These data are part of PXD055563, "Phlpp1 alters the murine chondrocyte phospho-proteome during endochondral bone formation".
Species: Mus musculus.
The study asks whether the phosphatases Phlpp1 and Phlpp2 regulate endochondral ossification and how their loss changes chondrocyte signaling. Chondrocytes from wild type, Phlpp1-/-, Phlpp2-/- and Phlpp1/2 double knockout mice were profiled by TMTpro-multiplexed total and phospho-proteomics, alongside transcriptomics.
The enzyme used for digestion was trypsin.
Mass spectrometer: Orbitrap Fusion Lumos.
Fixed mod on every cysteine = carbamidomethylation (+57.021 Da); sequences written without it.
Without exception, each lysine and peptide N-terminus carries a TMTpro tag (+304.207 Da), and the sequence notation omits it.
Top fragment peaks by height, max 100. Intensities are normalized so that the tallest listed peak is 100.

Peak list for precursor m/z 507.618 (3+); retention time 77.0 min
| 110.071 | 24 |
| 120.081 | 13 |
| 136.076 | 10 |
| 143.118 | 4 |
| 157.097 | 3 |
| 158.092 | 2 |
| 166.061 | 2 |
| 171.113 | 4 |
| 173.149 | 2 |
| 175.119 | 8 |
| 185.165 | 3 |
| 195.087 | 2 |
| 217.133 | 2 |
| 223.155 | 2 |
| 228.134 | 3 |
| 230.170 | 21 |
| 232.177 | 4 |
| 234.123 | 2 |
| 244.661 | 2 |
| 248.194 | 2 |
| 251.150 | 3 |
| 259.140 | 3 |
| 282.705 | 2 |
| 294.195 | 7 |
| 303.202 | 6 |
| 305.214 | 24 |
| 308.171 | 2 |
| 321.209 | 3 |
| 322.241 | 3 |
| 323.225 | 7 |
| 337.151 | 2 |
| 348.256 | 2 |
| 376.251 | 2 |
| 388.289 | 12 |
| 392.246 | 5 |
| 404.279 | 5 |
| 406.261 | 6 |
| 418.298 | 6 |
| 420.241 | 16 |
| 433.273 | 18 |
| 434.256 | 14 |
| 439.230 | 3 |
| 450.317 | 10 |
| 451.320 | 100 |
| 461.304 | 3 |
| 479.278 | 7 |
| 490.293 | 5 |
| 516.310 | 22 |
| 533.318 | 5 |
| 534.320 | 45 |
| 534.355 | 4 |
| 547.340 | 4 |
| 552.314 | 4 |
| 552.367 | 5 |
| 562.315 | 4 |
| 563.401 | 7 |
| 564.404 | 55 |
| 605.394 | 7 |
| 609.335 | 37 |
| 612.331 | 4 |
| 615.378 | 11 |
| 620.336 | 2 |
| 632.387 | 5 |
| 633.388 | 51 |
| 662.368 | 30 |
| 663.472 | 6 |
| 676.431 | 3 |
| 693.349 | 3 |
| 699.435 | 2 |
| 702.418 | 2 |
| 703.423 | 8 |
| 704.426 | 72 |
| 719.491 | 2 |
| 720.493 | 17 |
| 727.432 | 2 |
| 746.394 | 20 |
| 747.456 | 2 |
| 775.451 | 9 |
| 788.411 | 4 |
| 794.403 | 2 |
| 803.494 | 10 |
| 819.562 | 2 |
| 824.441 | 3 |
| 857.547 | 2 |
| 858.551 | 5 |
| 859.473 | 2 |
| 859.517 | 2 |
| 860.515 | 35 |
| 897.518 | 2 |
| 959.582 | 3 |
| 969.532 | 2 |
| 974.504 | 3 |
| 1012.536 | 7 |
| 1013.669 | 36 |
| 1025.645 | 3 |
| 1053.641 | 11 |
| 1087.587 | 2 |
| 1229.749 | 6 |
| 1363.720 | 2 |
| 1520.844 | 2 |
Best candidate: ELDLHGLYTR, probability 99%
Modifications: only the fixed ones
Calculated monoisotopic mass: 1519.8319 Da
Bond coverage: 8 of 9
Protein match: AT-rich interactive domain-containing protein 2 (Arid2, E9Q7E2)
Position in protein: 44-53
Order not shown by the fragments: Y8-T9
Ion assignments:
  175.119 y1
  439.230 y3
  552.314 y4
  609.335 y5
  746.394 y6
  859.473 y7
  974.504 y8
  1087.587 y9
  434.256 b1
  547.340 b2
  662.368 b3
  775.451 b4
  969.532 b6
  158.092 y1-NH3
  259.140 y2-NH3
  406.261 a1
  747.456 a4
  1520.844 p
  110.071 imm. H
  136.076 imm. Y
  305.214 intact tag